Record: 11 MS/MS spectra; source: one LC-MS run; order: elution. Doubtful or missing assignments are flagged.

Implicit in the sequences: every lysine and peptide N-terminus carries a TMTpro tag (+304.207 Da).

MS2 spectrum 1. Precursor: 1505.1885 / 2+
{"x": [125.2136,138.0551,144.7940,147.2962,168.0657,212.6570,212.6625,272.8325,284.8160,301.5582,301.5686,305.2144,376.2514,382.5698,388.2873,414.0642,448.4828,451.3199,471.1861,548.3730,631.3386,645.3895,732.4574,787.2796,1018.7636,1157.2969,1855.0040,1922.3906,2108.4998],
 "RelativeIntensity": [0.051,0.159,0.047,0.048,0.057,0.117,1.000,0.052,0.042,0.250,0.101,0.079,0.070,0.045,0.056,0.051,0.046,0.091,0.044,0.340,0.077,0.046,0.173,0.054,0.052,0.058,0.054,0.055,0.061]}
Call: AM[Oxidation]GDEDSGDS[Phospho]DTS[Phospho]PKPSPK 0.15; AM[Oxidation]GDEDS[Phospho]GDSDTS[Phospho]PKPSPK 0.15; AM[Oxidation]GDEDSGDSDT[Phospho]S[Phospho]PKPSPK 0.15; AM[Oxidation]GDEDS[Phospho]GDS[Phospho]DTSPKPSPK 0.05
Labelled peaks, assuming the first: 451.3199 -> y1; 548.3730 -> y2; 732.4574 -> y4; 376.2514 -> b1; 631.3386 -> b4-CH4SO; 305.2144 -> intact tag

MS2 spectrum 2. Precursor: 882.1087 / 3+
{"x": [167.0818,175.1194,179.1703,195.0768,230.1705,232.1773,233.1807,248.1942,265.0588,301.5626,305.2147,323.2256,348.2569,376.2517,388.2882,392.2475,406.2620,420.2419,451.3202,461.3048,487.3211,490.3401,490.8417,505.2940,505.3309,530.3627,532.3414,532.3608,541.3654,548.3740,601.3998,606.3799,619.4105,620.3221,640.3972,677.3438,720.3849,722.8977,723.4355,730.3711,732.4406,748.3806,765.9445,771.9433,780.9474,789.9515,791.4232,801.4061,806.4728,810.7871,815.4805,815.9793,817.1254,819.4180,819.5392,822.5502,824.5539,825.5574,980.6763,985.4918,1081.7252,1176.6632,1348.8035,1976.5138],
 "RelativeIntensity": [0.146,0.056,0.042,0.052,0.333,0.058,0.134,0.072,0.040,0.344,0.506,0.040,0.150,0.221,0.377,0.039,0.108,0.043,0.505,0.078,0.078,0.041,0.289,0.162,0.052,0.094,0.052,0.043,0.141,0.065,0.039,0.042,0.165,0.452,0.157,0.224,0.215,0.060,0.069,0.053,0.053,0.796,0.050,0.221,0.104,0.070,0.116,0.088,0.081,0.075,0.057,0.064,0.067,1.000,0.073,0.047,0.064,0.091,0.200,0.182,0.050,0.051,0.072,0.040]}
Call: AEDGAAPS[Phospho]PSS[Phospho]ETPKK 0.75; AEDGAAPS[Phospho]PSSET[Phospho]PKK 0.10; AEDGAAPS[Phospho]PS[Phospho]SETPKK 0.10
Protein match: Myristoylated alanine-rich C-kinase substrate (Marcks, P26645)
Taxon: Mus musculus
Labelled peaks, assuming the first: 451.3202 -> y1; 980.6763 -> y3; 490.8417 -> y3++; 1081.7252 -> y4; 541.3654 -> y4++; 376.2517 -> b1; 505.2940 -> b2; 620.3221 -> b3; 677.3438 -> b4; 748.3806 -> b5; 819.4180 -> b6; 532.3608 -> y4-H2O++; 640.3972 -> y6-H3PO4++; 732.4406 -> y8-H3PO4++; 730.3711 -> b5-H2O; 801.4061 -> b6-H2O; 985.4918 -> b8-H3PO4; 348.2569 -> a1; 720.3849 -> a5; 791.4232 -> a6; 265.0588 -> int. PS[Phospho]; 530.3627 -> int. PK; 305.2147 -> intact tag

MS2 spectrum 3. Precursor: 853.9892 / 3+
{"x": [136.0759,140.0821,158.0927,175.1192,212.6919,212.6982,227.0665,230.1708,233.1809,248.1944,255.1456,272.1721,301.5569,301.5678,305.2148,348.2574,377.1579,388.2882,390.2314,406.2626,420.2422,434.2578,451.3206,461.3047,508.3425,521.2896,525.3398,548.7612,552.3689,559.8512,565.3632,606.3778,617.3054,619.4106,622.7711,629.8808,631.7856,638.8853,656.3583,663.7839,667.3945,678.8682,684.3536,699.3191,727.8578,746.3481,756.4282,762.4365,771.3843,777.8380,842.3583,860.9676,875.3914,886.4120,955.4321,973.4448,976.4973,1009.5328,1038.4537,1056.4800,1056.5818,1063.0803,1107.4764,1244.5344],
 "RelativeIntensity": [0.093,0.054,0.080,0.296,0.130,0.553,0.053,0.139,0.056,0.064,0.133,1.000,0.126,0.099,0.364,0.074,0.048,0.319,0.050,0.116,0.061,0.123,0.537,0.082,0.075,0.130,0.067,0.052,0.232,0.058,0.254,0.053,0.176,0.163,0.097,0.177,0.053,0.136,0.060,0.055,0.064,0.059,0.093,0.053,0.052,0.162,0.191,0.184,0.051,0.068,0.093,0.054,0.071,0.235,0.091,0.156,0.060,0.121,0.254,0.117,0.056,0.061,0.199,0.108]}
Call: ESYSDSM[Oxidation]HS[Phospho]YEEFS[Phospho]EPR 0.90; ESYSDS[Phospho]M[Oxidation]HSYEEFS[Phospho]EPR 0.10
Modified residues: oxidation on M7, phosphorylation on S9 and phosphorylation on S14
Chemical formula: C96[13C]7H149N23[15N]2O45P2S
Precursor mass error: -2.1 ppm
Backbone bonds with an ion: 8 of 16
Protein match: Protein unc-13 homolog A (Unc13a, Q4KUS2)
Taxon: Mus musculus
Order not shown by the fragments: M7-E15
Labelled peaks, assuming the first: 175.1192 -> y1; 272.1721 -> y2; 434.2578 -> b1; 521.2896 -> b2; 684.3536 -> b3; 771.3843 -> b4; 886.4120 -> b5; 973.4448 -> b6; 158.0927 -> y1-NH3; 255.1456 -> y2-NH3; 617.3054 -> y5-H3PO4; 746.3481 -> y6-H3PO4; 875.3914 -> y7-H3PO4; 1038.4537 -> y8-H3PO4; 955.4321 -> b6-H2O; 1056.4800 -> b7-CH4SO; 663.7839 -> b9-H3PO4++; 406.2626 -> a1; 656.3583 -> a3; 136.0759 -> immonium Y; 305.2148 -> intact tag

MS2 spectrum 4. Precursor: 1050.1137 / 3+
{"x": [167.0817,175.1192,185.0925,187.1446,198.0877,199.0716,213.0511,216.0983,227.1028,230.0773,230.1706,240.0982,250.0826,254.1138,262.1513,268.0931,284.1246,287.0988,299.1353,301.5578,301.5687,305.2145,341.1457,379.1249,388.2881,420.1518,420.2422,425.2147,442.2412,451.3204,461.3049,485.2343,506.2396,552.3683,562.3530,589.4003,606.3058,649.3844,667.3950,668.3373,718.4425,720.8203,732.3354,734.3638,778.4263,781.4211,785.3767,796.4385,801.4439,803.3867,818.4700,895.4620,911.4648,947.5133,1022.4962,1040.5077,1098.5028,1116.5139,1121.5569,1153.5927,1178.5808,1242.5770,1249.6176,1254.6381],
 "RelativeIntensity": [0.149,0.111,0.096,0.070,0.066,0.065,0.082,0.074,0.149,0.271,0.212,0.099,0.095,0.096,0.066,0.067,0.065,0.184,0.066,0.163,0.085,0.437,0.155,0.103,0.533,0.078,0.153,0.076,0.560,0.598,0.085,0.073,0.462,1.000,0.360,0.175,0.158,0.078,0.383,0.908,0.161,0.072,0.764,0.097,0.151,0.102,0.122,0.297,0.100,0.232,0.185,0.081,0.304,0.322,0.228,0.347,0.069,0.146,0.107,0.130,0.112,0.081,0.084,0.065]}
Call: DGEQS[Phospho]PSEAS[Phospho]PSAQAGPENIPEPM[Oxidation]SR 0.75; DGEQS[Phospho]PSEASPS[Phospho]AQAGPENIPEPM[Oxidation]SR 0.10
Protein match: Trafficking protein particle complex subunit 12 (Trappc12, Q8K2L8)
Taxon: Mus musculus
Labelled peaks, assuming the first: 175.1192 -> y1; 262.1513 -> y2; 506.2396 -> y4; 732.3354 -> y6; 1242.5770 -> y11; 420.2422 -> b1; 606.3058 -> b3; 734.3638 -> b4; 442.2412 -> y4-CH4SO; 668.3373 -> y6-CH4SO; 781.4211 -> y7-CH4SO; 895.4620 -> y8-CH4SO; 1121.5569 -> y10-CH4SO; 1178.5808 -> y11-CH4SO; 1249.6176 -> y12-CH4SO; 803.3867 -> b5-H3PO4; 1116.5139 -> b8-H3PO4; 305.2145 -> intact tag

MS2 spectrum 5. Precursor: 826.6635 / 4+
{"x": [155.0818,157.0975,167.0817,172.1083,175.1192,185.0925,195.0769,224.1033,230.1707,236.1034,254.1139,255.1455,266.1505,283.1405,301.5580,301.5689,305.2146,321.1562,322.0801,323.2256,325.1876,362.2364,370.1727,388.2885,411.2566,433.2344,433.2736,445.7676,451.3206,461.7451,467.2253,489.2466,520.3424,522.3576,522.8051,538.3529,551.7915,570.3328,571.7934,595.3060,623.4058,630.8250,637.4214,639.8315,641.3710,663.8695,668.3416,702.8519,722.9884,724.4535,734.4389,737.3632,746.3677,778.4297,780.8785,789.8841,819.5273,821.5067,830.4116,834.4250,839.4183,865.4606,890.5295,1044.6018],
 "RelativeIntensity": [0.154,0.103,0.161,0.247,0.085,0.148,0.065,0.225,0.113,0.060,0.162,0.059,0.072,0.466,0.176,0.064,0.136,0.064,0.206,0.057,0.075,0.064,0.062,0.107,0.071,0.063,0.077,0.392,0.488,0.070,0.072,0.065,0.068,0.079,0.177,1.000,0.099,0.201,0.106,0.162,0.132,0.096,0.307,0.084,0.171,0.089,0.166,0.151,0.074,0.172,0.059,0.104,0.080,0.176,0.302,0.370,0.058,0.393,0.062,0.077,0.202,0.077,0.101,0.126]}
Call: GAHAHSGPTSAGSSSVPSPGQPGS[Phospho]PSVSK 0.40; GAHAHSGPT[Phospho]SAGSSSVPSPGQPGSPSVSK 0.40; GAHAHSGPTS[Phospho]AGSSSVPSPGQPGSPSVSK 0.10; GAHAHSGPTSAGS[Phospho]SSVPSPGQPGSPSVSK 0.05
Protein match: Protein piccolo (Pclo, Q9QYX7)
Taxon: Mus musculus
Labelled peaks, assuming the first: 451.3206 -> y1; 538.3529 -> y2; 637.4214 -> y3; 724.4535 -> y4; 821.5067 -> y5; 411.2566 -> y5++; 571.7934 -> y8++; 362.2364 -> b1; 433.2736 -> b2; 570.3328 -> b3; 641.3710 -> b4; 778.4297 -> b5; 865.4606 -> b6; 433.2344 -> b6++; 461.7451 -> b7++; 639.8315 -> b11++; 668.3416 -> b12++; 520.3424 -> y2-H2O; 890.5295 -> y6-H3PO4; 445.7676 -> y6-H3PO4++; 1044.6018 -> y8-H3PO4; 522.8051 -> y8-H3PO4++; 663.8695 -> y11-H3PO4++; 551.7915 -> b9-H2O++; 595.3060 -> b10-H2O++; 630.8250 -> b11-H2O++; 702.8519 -> b13-H2O++; 746.3677 -> b14-H2O++; 789.8841 -> b15-H2O++; 839.4183 -> b16-H2O++; 155.0818 -> int. GP; 157.0975 -> int. PS-CO; 167.0817 -> int. PS-H2O; 185.0925 -> int. PS; 283.1405 -> int. PGQ; 322.0801 -> int. PGS[Phospho]; 370.1727 -> int. SPGQ; 467.2253 -> int. PSPGQ; 305.2146 -> intact tag

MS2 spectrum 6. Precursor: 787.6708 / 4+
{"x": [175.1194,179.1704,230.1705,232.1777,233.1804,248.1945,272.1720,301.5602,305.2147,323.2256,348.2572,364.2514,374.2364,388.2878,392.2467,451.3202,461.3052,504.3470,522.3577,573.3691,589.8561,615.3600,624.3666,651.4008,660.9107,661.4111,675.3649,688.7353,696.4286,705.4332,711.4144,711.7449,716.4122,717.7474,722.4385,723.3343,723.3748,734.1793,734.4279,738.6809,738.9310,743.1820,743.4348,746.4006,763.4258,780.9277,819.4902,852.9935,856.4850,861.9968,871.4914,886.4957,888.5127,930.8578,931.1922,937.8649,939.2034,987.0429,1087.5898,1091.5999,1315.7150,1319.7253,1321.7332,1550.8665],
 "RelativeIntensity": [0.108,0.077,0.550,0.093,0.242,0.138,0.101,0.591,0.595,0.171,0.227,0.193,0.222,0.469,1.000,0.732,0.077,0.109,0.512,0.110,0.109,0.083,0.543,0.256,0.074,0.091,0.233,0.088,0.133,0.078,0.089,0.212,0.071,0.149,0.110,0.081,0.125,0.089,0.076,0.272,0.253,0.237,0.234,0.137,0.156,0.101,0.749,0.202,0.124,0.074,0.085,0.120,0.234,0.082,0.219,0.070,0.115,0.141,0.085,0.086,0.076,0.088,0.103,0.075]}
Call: SPGEAKS[Phospho]PSEAKS[Phospho]PAEAK 0.99
Modified residues: phosphorylation on S7 and phosphorylation on S13
Chemical formula: C106[13C]28H225N25[15N]8O47P2
Precursor mass error: +4.2 ppm
Backbone bonds with an ion: 9 of 17
Protein match: Neurofilament heavy polypeptide (Nefh, P19246)
Taxon: Mus musculus
Order not shown by the fragments: P2-E4, S7-S13
Labelled peaks: 451.3202 -> y1; 522.3577 -> y2; 651.4008 -> y3; 722.4385 -> y4; 819.4902 -> y5; 392.2467 -> b1; 675.3649 -> b4; 746.4006 -> b5; 589.8561 -> b6++; 504.3470 -> y2-H2O; 888.5127 -> y6-H3PO4; 660.9107 -> y7-H3PO4++; 696.4286 -> y8-H3PO4++; 852.9935 -> y11-H3PO4++; 624.3666 -> b7-H3PO4++; 716.4122 -> b9-H3PO4++; 780.9277 -> b10-H3PO4++; 364.2514 -> a1; 461.3052 -> a2; 305.2147 -> intact tag; 661.4111 -> y7-H3PO4++ isotope

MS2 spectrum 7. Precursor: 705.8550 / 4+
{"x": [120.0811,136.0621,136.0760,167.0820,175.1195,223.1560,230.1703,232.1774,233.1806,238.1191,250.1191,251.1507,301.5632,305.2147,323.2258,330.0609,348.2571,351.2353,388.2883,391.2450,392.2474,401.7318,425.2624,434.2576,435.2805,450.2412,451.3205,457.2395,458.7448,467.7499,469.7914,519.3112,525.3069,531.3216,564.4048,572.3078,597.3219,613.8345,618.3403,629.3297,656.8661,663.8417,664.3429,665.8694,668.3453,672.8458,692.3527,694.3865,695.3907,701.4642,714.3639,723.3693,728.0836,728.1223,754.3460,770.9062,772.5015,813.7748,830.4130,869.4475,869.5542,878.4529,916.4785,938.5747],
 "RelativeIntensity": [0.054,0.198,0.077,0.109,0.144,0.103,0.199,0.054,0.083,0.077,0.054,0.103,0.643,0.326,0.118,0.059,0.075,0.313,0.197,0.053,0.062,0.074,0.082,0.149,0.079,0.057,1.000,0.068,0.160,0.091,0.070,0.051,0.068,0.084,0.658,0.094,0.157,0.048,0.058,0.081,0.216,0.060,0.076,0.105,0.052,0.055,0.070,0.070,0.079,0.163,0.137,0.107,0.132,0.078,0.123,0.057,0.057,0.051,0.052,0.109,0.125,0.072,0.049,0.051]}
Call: SRPSS[Phospho]DLNNSTLQS[Phospho]PAHLK 0.65; SRPS[Phospho]SDLNNSTLQS[Phospho]PAHLK 0.35
Protein match: Serine/threonine-protein kinase MARK1 (Mark1, Q8VHJ5)
Taxon: Mus musculus
Labelled peaks, assuming the first: 451.3205 -> y1; 564.4048 -> y2; 701.4642 -> y3; 351.2353 -> y3++; 772.5015 -> y4; 869.5542 -> y5; 435.2805 -> y5++; 392.2474 -> b1; 938.5747 -> y6-H3PO4; 469.7914 -> y6-H3PO4++; 531.3216 -> b2-NH3; 916.4785 -> b6-H3PO4; 458.7448 -> b6-H3PO4++; 572.3078 -> b8-H3PO4++; 629.3297 -> b9-H3PO4++; 672.8458 -> b10-H3PO4++; 723.3693 -> b11-H3PO4++; 305.2147 -> intact tag

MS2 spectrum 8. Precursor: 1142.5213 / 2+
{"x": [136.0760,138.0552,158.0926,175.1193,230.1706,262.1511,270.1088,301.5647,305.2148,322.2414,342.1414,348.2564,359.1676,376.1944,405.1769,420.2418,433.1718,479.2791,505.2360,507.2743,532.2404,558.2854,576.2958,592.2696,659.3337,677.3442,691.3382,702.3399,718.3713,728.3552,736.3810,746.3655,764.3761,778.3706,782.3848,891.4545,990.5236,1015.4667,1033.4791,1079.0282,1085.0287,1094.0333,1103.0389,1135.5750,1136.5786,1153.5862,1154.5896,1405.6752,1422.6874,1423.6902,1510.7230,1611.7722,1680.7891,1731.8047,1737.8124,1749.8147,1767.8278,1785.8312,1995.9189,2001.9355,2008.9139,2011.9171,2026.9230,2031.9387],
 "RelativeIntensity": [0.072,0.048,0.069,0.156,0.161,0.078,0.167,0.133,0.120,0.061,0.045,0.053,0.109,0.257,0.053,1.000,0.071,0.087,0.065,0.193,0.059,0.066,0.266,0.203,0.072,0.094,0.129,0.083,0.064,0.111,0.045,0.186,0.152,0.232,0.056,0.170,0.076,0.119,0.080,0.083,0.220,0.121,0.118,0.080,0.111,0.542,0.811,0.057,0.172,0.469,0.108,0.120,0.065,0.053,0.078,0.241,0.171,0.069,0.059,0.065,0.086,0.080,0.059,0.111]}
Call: DSSTS[Phospho]PGDYVLSVSENSR 0.70; DSS[Phospho]TSPGDYVLSVSENSR 0.20; DSST[Phospho]SPGDYVLSVSENSR 0.10
Protein match: Adapter molecule crk (Crk, Q64010)
Taxon: Mus musculus
Labelled peaks, assuming the first: 175.1193 -> y1; 262.1511 -> y2; 376.1944 -> y3; 505.2360 -> y4; 592.2696 -> y5; 691.3382 -> y6; 778.3706 -> y7; 891.4545 -> y8; 990.5236 -> y9; 1153.5862 -> y10; 1422.6874 -> y13; 420.2418 -> b1; 507.2743 -> b2; 158.0926 -> y1-NH3; 359.1676 -> y3-NH3; 1135.5750 -> y10-H2O; 746.3655 -> y14-H3PO4++; 576.2958 -> b3-H2O; 677.3442 -> b4-H2O; 764.3761 -> b5-H3PO4; 1033.4791 -> b8-H3PO4; 479.2791 -> a2; 270.1088 -> int. PGD; 433.1718 -> int. PGDY; 532.2404 -> int. PGDYV; 136.0760 -> immonium Y; 305.2148 -> intact tag; 1136.5786 -> y10-H2O isotope

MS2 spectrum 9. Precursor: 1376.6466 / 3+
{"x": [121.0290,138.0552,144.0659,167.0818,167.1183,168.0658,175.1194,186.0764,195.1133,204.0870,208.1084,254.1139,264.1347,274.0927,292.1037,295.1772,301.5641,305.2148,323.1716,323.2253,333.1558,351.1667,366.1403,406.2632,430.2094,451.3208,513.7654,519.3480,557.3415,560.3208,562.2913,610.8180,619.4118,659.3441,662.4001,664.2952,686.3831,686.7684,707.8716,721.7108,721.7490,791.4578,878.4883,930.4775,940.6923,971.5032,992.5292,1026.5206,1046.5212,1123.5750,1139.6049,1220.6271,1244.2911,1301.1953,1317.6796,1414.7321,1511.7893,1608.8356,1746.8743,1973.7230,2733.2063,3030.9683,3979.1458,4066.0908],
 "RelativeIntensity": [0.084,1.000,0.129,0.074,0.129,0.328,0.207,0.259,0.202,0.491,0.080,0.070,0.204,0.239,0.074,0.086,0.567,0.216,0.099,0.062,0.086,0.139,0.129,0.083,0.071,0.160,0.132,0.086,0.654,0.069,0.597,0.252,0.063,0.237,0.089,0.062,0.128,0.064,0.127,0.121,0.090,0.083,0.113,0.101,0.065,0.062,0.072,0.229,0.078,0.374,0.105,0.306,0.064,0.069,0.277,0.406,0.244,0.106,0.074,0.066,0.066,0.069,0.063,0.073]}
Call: TLGSQSFNT[Phospho]SDSTM[Oxidation]LTPPSS[Phospho]PPPPPPPNEEPATLR 0.10; TLGSQSFNTS[Phospho]DSTM[Oxidation]LTPPSS[Phospho]PPPPPPPNEEPATLR 0.10; TLGSQSFNT[Phospho]SDSTM[Oxidation]LT[Phospho]PPSSPPPPPPPNEEPATLR 0.10; TLGSQSFNTS[Phospho]DSTM[Oxidation]LT[Phospho]PPSSPPPPPPPNEEPATLR 0.10
Labelled peaks, assuming the first: 175.1194 -> y1; 557.3415 -> y5; 686.3831 -> y6; 1026.5206 -> y9; 513.7654 -> y9++; 1123.5750 -> y10; 562.2913 -> y10++; 1220.6271 -> y11; 610.8180 -> y11++; 1317.6796 -> y12; 659.3441 -> y12++; 1414.7321 -> y13; 707.8716 -> y13++; 1511.7893 -> y14; 1608.8356 -> y15; 406.2632 -> b1; 519.3480 -> b2; 791.4578 -> b5; 878.4883 -> b6; 1139.6049 -> b8; 167.1183 -> int. PP-CO; 195.1133 -> int. PP; 664.2952 -> int. PPPNEE; 305.2148 -> intact tag

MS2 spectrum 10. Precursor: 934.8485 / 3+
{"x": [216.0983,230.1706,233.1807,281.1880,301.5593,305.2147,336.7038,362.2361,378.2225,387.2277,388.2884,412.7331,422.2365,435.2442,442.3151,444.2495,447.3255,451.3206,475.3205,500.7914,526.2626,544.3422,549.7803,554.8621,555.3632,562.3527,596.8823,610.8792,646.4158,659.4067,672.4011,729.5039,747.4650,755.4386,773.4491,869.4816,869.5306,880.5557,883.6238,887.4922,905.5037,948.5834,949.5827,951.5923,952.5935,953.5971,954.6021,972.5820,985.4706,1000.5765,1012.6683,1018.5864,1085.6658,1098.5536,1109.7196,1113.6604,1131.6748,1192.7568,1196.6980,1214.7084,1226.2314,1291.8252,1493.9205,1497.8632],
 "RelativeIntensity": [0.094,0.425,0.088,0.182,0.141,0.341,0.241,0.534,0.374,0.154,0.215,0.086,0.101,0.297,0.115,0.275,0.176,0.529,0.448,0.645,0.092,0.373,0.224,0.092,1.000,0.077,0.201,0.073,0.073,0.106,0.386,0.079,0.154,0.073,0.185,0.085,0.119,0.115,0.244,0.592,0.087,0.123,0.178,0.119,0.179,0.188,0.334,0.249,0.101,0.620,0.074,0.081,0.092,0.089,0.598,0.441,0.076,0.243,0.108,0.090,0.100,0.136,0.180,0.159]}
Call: GISQT[Phospho]NLITTVT[Phospho]PEKK 0.65; GIS[Phospho]QTNLITTVT[Phospho]PEKK 0.35
Labelled peaks, assuming the first: 451.3206 -> y1; 883.6238 -> y2; 442.3151 -> y2++; 1012.6683 -> y3; 1109.7196 -> y4; 555.3632 -> y4++; 362.2361 -> b1; 475.3205 -> b2; 562.3527 -> b3; 985.4706 -> b6; 1098.5536 -> b7; 1192.7568 -> y5-H3PO4; 596.8823 -> y5-H3PO4++; 1291.8252 -> y6-H3PO4; 646.4158 -> y6-H3PO4++; 1493.9205 -> y8-H3PO4; 747.4650 -> y8-H3PO4++; 544.3422 -> b3-H2O; 672.4011 -> b4-H2O; 773.4491 -> b5-H3PO4; 887.4922 -> b6-H3PO4; 1000.5765 -> b7-H3PO4; 1113.6604 -> b8-H3PO4; 1214.7084 -> b9-H3PO4; 447.3255 -> a2; 216.0983 -> int. SQ; 659.4067 -> int. PEK; 305.2147 -> intact tag

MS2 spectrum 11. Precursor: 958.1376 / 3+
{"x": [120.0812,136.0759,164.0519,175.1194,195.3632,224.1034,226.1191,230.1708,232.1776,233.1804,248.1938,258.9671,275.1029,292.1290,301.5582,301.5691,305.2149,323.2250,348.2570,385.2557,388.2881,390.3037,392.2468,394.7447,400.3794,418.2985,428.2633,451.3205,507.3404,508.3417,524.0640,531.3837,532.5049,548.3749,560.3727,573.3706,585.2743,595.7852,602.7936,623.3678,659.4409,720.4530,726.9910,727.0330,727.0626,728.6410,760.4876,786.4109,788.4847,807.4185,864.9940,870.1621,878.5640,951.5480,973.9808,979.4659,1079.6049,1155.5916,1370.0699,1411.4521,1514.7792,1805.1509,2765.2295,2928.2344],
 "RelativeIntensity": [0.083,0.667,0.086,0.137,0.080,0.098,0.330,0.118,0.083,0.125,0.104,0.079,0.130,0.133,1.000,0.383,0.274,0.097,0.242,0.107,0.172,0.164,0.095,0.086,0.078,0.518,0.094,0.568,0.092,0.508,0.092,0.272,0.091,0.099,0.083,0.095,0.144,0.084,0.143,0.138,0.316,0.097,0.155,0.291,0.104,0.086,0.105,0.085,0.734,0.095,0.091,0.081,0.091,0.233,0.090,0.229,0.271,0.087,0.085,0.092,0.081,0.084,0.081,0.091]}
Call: ILQEYQVQYTPQGDS[Phospho]DDGK 0.99
Modified residues: phosphorylation on S15
Chemical formula: C110[13C]14H193N26[15N]4O45P
Precursor mass error: +3.0 ppm
Backbone bonds with an ion: 9 of 18
Protein match: Glutaminase kidney isoform, mitochondrial (Gls, D3Z7P3)
Taxon: Mus musculus
Order not shown by the fragments: V7-D16
Labelled peaks: 451.3205 -> y1; 508.3417 -> y2; 623.3678 -> y3; 418.2985 -> b1; 531.3837 -> b2; 659.4409 -> b3; 788.4847 -> b4; 951.5480 -> b5; 1079.6049 -> b6; 807.4185 -> y5-H3PO4; 979.4659 -> y7-H3PO4; 602.7936 -> y9-H3PO4++; 390.3037 -> a1; 760.4876 -> a4; 226.1191 -> int. PQ; 292.1290 -> int. YQ; 136.0759 -> immonium Y; 305.2149 -> intact tag

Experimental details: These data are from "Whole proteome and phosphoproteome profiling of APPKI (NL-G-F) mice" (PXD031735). Source organism: Mus musculus. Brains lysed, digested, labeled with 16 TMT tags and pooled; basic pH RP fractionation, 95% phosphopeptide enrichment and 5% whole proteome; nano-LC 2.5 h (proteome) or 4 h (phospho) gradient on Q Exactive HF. Sample details: material: brain. Digestion protease: trypsin. Acquisition: HCD on Q Exactive HF.